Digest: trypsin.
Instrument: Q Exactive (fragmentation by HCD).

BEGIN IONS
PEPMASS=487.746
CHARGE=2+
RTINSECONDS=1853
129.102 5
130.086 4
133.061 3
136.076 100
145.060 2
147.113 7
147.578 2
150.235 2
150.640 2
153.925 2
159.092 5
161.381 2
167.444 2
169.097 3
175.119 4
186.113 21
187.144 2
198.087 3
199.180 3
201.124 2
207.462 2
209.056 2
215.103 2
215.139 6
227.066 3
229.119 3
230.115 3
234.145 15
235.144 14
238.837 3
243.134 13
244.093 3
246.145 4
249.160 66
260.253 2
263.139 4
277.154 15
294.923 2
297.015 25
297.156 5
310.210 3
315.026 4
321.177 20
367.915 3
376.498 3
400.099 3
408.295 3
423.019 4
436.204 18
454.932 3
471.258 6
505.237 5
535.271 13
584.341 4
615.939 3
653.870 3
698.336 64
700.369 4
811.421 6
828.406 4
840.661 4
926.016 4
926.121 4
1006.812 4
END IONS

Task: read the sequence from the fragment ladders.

Since the precursor at m/z 487.746 has charge 2+, its neutral mass is 973.477 Da.

y series, read from the C-terminus, starting from water plus a proton (19.018):
y1 147.113: +128.095 = K
y2 234.145: +87.032 = S
y3 321.177: +87.032 = S
y4 436.204: +115.027 = D
y5 535.271: +99.067 = V
y6 698.336: +163.065 = Y
y7 811.421: +113.085 = L/I
Mass difference, last y ion to MH+: 163.06 = Y

The spectrum matches YLYVDSSK, whose calculated mass is 973.476 Da. The ladders do not distinguish L from I.

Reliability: 99%
Fragment matches: {"129.102": "y1-H2O", "130.086": "y1-NH3", "136.076": "Y immonium", "147.113": "y1", "215.103": "int. VD", "234.145": "y2", "235.144": "int. YV-CO", "249.160": "a2", "263.139": "int. YV", "277.154": "b2", "321.177": "y3", "436.204": "y4", "535.271": "y5", "698.336": "y6", "811.421": "y7"}